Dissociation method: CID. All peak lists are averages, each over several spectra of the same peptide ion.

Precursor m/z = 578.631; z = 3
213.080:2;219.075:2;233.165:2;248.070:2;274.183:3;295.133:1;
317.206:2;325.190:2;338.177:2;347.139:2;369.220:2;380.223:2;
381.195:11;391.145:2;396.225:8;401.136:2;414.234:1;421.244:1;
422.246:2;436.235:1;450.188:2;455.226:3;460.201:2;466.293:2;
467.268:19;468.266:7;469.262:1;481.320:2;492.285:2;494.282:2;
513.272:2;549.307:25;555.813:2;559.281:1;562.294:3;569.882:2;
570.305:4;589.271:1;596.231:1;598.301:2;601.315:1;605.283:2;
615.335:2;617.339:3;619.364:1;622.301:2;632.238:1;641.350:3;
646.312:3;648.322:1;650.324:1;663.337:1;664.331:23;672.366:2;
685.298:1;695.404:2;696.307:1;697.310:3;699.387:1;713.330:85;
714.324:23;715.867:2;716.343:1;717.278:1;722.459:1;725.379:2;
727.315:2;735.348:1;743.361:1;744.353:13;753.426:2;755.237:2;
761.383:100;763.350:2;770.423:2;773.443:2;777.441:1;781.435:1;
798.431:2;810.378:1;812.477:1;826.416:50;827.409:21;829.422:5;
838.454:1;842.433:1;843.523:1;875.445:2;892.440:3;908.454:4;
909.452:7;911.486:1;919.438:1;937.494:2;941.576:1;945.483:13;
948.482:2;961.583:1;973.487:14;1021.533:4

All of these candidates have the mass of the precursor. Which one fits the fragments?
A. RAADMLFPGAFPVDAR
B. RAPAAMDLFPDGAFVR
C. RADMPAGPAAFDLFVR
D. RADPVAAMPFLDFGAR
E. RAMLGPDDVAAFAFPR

Answer: B

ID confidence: 0.99
Peak labels:
m/z 274.18: y2 +VR
m/z 421.24: y3 +F
m/z 492.29: y4 +A
m/z 549.31: y5 +G
m/z 664.33: y6 +D
m/z 761.38: y7 +P
m/z 381.20: y7(2+)
m/z 908.45: y8 +F
m/z 1021.53: y9 +L
m/z 325.19: b3 +RAP
m/z 396.23: b4 +A
m/z 467.27: b5 +A
m/z 598.30: b6 +M
m/z 713.33: b7 +D
m/z 826.42: b8 +L
m/z 973.49: b9 +F
m/z 646.31: y6-H2O
m/z 743.36: y7-H2O
m/z 744.35: y7-NH3
m/z 696.31: b7-NH3
m/z 570.31: a6
m/z 945.48: a9
m/z 213.08: int(PD)
m/z 468.27: b5 M+1
m/z 469.26: b5 M+2
m/z 714.32: b7 M+1
m/z 827.41: b8 M+1